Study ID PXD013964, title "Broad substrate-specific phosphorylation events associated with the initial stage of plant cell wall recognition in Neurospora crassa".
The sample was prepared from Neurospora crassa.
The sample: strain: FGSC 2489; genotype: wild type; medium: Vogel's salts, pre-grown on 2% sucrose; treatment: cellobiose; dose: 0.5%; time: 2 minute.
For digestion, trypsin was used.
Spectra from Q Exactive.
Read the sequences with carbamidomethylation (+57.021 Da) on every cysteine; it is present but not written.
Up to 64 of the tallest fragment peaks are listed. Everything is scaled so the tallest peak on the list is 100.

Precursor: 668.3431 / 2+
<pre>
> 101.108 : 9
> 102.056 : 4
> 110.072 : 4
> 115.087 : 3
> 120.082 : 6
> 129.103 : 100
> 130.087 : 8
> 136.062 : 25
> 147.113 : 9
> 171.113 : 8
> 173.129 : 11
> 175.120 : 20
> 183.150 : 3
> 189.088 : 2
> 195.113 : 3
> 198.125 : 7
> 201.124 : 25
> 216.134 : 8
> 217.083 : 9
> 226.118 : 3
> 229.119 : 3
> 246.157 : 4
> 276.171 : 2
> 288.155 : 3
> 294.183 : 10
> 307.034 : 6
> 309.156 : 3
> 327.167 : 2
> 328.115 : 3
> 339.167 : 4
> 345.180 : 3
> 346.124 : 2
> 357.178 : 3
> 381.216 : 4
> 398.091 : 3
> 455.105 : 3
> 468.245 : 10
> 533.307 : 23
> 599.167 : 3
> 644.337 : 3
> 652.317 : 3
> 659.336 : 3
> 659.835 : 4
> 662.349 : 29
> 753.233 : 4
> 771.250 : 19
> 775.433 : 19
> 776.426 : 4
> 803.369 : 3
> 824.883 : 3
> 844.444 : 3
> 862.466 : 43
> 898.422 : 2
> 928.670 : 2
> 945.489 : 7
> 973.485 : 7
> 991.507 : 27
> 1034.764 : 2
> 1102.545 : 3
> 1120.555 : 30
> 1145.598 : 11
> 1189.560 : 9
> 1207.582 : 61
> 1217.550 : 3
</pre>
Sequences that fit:
  KSEESLESTVAR (99%)
Molecular formula: C54H94N16O23; Theoretical neutral mass: 1334.6678 Da; Error: +2.9 ppm; Bonds covered: 9 of 11; From protein: Fatty acid synthase subunit alpha (cel-1, V5IMT9); Protein positions: 1721-1732; Protein's organism: Neurospora crassa; Precursor neutral mass: 1334.672 Da; Order not shown by the fragments: S8-V10
Identified fragments:
- a1, 101.108
- imm E, 102.056
- VA internal, 171.113
- SL-CO internal, 173.129
- y1, 175.120
- ST internal, 189.088
- b2-H2O, 198.125
- SL internal, 201.124
- b2, 216.134
- SE internal, 217.083
- y2, 246.157
- STV internal, 288.155
- b3-H2O, 327.167
- SEE-H2O internal, 328.115
- b3, 345.180
- SEE internal, 346.124
- y5, 533.307
- y6-H2O, 644.337
- parent-H2O²⁺, 659.336
- parent-NH3²⁺, 659.835
- y6, 662.349
- y7, 775.433
- y8, 862.466
- y9, 991.507
- y10-H2O, 1102.545
- y10, 1120.555
- y11-H2O, 1189.560
- y11, 1207.582